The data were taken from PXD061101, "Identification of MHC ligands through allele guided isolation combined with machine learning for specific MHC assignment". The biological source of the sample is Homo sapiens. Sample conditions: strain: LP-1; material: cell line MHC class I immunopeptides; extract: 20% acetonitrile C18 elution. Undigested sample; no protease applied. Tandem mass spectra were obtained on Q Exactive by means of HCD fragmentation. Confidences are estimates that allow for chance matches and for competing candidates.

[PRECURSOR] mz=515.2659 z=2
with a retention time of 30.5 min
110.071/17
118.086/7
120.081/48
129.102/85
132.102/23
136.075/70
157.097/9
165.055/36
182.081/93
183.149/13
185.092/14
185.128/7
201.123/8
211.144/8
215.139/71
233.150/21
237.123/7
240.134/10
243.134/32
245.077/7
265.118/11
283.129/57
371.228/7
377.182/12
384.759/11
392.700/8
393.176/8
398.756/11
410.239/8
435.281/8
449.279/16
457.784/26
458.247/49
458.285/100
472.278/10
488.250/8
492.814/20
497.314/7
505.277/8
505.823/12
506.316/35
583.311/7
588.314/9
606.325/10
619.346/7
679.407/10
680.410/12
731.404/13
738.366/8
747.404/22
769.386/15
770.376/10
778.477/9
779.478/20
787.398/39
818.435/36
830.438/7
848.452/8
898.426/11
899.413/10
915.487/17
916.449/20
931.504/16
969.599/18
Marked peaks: 182.081 is y1; 283.129 is y2; 787.398 is y6; 916.449 is y7; 243.134 is b2; 371.228 is b3; 472.278 is b4; 619.346 is b5; 747.404 is b6; 848.452 is b7; 265.118 is y2-18; 393.176 is y3-18; 769.386 is y6-18; 770.376 is y6-17; 898.426 is y7-18; 899.413 is y7-17; 830.438 is b7-18; 215.139 is a2; 377.182 is internal-TFQ; 505.277 is internal-KTFQ; 120.081 is imm(F); 136.075 is imm(Y)
Suggested sequence: LEKTFQTY
Probability correct: 99%
PTMs: none
Chemical formula: C48H72N10O15
Monoisotopic mass: 1028.5179 Da
Intensity explained: 43%
Backbone bonds with an ion: 7 of 7
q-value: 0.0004
Observed mass: 1028.517 Da
Stretches of unproven order: none